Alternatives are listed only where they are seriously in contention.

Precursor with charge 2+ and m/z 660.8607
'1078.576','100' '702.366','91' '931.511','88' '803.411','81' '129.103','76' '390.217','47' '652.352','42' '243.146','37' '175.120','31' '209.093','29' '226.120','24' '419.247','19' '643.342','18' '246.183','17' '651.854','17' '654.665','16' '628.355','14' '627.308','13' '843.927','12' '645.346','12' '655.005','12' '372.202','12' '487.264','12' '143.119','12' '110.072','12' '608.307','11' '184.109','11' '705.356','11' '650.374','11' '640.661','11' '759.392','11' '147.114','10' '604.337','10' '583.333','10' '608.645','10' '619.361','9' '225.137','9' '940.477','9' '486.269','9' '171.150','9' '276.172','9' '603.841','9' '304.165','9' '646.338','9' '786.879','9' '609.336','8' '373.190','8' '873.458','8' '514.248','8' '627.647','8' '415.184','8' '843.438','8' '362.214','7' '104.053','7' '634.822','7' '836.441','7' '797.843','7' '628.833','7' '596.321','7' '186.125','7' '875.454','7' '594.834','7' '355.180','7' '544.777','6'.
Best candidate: NKFKTPADMLR
Estimated confidence: 99%
Theoretical neutral mass: 1319.7020 Da
Error: +3.7 ppm
Explained intensity: 56%
Cleavages seen: 7 of 10
Neutral mass: 1319.707 Da
Order not fixed by the main ion series: P6-D8, M9-L10
Labelled peaks: y1 = 175.120, y3 = 419.247, y6 = 702.366, y7 = 803.411, y8 = 931.511, y9 = 1078.576, y10²⁺ = 603.841, b2 = 243.146, b3 = 390.217, b5 = 619.361, y10-H2O²⁺ = 594.834, b2-H2O = 225.137, b2-NH3 = 226.120, b3-H2O = 372.202, b3-NH3 = 373.190, parent-H2O²⁺ = 651.854, parent-NH3²⁺ = 652.352, internal-KF = 276.172, M immonium = 104.053, y10²⁺ iso1 = 604.337

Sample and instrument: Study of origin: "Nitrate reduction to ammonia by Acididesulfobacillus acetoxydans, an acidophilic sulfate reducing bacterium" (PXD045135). The biological material was derived from Acididesulfobacillus acetoxydans. Recorded for this sample: strain: DSM 29876; material: cells; medium: anoxic basal medium with glycerol and yeast extract; time: mid-exponential phase; treatment: sulfate as electron acceptor (20 mM sulfate). Protein cleavage by trypsin. MS instrument: Orbitrap Exploris 480 | fragmentation: HCD.